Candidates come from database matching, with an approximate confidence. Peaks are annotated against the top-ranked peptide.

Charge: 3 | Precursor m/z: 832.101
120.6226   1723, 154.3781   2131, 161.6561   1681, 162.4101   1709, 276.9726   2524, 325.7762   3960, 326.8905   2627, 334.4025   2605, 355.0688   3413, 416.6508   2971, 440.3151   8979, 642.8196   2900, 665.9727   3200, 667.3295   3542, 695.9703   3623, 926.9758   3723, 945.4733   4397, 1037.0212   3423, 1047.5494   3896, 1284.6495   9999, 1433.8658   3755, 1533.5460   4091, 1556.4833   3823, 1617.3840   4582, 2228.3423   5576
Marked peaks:
945.4733 → y(9)
1284.6495 → y(12)
642.8196 → y(12)++
926.9758 → y(17)++
1047.5494 → y(20)++
Ranked matches:
- ASIEAAVSPQKQPELSGNSQLPSR: uncertain

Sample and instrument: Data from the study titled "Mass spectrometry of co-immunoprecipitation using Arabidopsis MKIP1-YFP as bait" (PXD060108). The sample derives from Arabidopsis thaliana. Sample conditions: strain: Col-0; extract: anti-YFP co-immunoprecipitate. Proteins were subjected to digestion with trypsin. Acquired on Q Exactive. Processing: isotope clusters collapsed and converted to charge 1; other peaks left as measured.